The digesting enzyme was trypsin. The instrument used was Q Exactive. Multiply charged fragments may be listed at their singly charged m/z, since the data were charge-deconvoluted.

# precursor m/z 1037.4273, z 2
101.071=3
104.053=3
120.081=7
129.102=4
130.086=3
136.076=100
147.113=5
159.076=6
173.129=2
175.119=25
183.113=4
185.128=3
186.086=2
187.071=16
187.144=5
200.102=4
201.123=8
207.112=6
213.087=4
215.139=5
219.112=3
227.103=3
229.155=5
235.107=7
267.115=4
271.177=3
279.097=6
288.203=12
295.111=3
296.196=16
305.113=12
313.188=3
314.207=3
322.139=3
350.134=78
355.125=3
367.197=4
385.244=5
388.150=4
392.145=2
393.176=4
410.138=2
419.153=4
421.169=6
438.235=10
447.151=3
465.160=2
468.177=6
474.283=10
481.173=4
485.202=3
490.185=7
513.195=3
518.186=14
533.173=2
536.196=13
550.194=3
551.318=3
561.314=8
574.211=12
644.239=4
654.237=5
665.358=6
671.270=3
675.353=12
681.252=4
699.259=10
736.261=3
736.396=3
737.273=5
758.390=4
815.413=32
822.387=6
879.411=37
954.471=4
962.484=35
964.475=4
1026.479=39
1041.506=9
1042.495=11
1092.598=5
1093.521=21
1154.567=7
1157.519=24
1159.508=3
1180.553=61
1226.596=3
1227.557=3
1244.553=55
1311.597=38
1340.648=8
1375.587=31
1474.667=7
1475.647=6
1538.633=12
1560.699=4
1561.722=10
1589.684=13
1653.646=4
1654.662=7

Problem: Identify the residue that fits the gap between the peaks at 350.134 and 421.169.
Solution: The two peaks differ by 71.035; this matches alanine (A), residue mass 71.037.

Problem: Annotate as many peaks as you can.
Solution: 175.119 -> y1 +R; 288.203 -> y2 +I; 474.283 -> y3 +W; 561.314 -> y4 +S; 675.353 -> y5 +N; 822.387 -> y6 +M(+15.99); 879.411 -> y7 +G; 1026.479 -> y8 +F; 1157.519 -> y9 +M; 1244.553 -> y10 +S; 1375.587 -> y11 +M; 187.071 -> b2 +GE; 350.134 -> b3 +Y; 421.169 -> b4 +A; 536.196 -> b5 +D; 699.259 -> b6 +Y; 271.177 -> y2-NH3; 758.390 -> y6-CH4SO; 815.413 -> y7-CH4SO; 962.484 -> y8-CH4SO; 1093.521 -> y9-CH4SO; 1180.553 -> y10-CH4SO; 1311.597 -> y11-CH4SO; 1589.684 -> y13-CH4SO; 518.186 -> b5-H2O; 681.252 -> b6-H2O; 159.076 -> a2; 322.139 -> a3; 393.176 -> a4; 671.270 -> a6; 207.112 -> YA-CO internal; 235.107 -> YA internal; 267.115 -> YM-CO internal; 279.097 -> DY internal; 295.111 -> YM internal; 410.138 -> DYM internal; 481.173 -> ADYM internal; 513.195 -> YADY internal; 104.053 -> immonium M; 120.081 -> immonium F; 136.076 -> immonium Y

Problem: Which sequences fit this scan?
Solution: GEYADYMSMFGM(+15.99)NSWIR (firm, 99%)

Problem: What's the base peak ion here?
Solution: The peak at m/z 136.076 comes from immonium Y, that is, the immonium ion of tyrosine.

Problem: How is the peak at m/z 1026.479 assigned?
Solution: The peak at m/z 1026.479 is assigned to y8, which represents the last 8 residues (FGMNSWIR), charge 1+.

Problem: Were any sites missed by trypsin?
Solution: No.

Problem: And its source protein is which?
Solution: Crystallin gamma EM2-8 (crygm2d8, Q6DGX6), residues 62 to 78.